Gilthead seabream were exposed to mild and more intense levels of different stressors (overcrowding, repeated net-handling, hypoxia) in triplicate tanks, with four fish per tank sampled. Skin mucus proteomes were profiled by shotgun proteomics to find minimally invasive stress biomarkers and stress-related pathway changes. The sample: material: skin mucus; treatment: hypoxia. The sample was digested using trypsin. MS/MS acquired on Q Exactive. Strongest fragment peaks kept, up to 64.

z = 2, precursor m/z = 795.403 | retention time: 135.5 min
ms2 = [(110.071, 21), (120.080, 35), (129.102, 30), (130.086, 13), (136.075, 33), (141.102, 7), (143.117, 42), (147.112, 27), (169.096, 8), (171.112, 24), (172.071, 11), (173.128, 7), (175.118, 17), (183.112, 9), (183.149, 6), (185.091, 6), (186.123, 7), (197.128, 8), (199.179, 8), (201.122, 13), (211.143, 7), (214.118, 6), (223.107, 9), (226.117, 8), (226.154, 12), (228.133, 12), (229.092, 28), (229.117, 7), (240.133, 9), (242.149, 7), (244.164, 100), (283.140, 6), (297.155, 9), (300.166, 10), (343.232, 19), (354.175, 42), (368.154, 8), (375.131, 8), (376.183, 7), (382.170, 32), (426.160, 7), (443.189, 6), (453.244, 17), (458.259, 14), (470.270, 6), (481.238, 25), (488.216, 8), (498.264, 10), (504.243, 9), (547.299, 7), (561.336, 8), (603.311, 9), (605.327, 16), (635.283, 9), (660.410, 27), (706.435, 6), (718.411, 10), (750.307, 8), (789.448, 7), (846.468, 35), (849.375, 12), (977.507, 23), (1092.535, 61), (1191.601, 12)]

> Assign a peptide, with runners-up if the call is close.
GLGGNVDMGALFDVPK [near certain, 99%]

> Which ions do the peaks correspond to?
F immonium (120.080) | y1-H2O (129.102) | y1-NH3 (130.086) | a2 (143.117) | y1 (147.112) | b2 (171.112) | internal GN (172.071) | internal NV-CO (186.123) | internal VP (197.128) | internal NV (214.118) | y2-H2O (226.154) | b3 (228.133) | internal GGN (229.092) | internal GAL (242.149) | y2 (244.164) | y3 (343.232) | internal DMGA (375.131) | internal LFD (376.183) | b5-NH3 (382.170) | y4 (458.259) | a6 (470.270) | b6-NH3 (481.238) | b6 (498.264) | y5 (605.327) | y6 (718.411) | y7 (789.448) | y8 (846.468) | y9 (977.507) | y10 (1092.535) | y11 (1191.601)

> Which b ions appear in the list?
b2, b3 and b6.